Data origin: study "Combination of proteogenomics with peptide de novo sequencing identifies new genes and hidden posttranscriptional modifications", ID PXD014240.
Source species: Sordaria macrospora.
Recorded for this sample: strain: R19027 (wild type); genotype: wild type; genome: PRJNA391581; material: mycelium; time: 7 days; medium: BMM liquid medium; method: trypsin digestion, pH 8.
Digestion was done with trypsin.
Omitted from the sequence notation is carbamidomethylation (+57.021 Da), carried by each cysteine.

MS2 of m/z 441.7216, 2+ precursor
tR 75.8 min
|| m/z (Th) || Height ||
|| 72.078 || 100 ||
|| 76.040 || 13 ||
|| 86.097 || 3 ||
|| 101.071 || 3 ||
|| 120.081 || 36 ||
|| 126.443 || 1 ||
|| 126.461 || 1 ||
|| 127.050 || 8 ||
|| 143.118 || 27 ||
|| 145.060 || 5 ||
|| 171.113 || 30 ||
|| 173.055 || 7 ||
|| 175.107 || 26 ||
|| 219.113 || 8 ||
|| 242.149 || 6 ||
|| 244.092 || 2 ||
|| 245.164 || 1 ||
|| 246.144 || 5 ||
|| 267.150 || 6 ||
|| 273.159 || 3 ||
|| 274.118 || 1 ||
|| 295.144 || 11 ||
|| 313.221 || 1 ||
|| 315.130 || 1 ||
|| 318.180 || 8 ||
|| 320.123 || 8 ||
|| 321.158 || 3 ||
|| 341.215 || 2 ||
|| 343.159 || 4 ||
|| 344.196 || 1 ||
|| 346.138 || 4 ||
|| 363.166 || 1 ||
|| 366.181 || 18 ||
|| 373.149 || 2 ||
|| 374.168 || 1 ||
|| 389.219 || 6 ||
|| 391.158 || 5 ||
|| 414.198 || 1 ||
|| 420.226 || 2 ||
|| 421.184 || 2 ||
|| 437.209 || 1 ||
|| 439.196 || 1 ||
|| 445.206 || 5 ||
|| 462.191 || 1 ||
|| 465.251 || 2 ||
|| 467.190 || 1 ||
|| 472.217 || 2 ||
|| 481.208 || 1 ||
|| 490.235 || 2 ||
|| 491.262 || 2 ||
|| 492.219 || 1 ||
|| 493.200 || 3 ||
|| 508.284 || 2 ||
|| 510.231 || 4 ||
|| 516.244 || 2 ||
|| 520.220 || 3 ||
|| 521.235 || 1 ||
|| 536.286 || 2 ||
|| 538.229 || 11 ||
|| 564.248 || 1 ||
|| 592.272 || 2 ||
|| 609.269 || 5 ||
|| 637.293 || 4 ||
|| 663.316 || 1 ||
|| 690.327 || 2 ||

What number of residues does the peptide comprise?
A total of 9 residues.

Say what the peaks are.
[(76.040, "y1"), (175.107, "y2"), (246.144, "y3"), (173.055, "b2"), (320.123, "b3"), (467.190, "b4"), (538.229, "b5"), (637.293, "b6"), (520.220, "b5-H2O"), (690.327, "b7-H2O"), (145.060, "a2"), (439.196, "a4"), (510.231, "a5"), (143.118, "int AV-CO"), (171.113, "int AV"), (219.113, "int FA"), (242.149, "int AVA"), (267.150, "int FF-CO"), (295.144, "int FF"), (318.180, "int FAV"), (341.215, "int AVAV"), (366.181, "int FFA"), (389.219, "int FAVA"), (465.251, "int FFAV"), (481.208, "int DFFA"), (120.081, "immonium F")]

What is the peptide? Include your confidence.
  GDFFAVAVG 99%

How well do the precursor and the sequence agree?
The calculated m/z comes out at 441.7214, for an error of +0.4 ppm.

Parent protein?
Fruit body lectin homologue (tap1, Q50IV4), residues 61 to 69.